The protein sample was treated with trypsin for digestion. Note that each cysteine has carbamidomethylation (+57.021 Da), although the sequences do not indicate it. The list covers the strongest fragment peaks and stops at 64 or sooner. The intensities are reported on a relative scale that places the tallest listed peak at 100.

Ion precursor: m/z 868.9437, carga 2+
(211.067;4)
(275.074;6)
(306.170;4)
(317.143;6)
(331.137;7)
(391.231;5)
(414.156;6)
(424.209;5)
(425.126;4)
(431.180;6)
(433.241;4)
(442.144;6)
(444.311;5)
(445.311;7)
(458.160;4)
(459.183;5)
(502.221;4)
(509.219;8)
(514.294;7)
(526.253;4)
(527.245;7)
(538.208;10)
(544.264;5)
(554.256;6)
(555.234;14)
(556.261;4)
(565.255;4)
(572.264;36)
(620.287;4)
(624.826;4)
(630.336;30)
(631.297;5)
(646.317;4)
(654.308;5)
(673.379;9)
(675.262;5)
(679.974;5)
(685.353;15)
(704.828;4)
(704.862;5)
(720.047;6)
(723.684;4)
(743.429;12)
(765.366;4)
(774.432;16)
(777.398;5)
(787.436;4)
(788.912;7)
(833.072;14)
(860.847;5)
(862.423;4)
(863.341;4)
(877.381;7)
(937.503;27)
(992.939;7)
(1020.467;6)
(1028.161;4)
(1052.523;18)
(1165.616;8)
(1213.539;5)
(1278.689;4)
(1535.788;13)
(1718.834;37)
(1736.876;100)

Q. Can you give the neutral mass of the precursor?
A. That works out to 1735.873 Da: (m/z − 1.00728) × 2.

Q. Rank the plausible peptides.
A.
1) SNQELIDYTNDLIAK (highly likely)

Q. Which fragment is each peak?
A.
* 444.311 = y4
* 673.379 = y6
* 774.432 = y7
* 937.503 = y8
* 1052.523 = y9
* 1165.616 = y10
* 1278.689 = y11
* 1535.788 = y13
* 459.183 = b4
* 572.264 = b5
* 685.353 = b6
* 554.256 = b5-H2O
* 555.234 = b5-NH3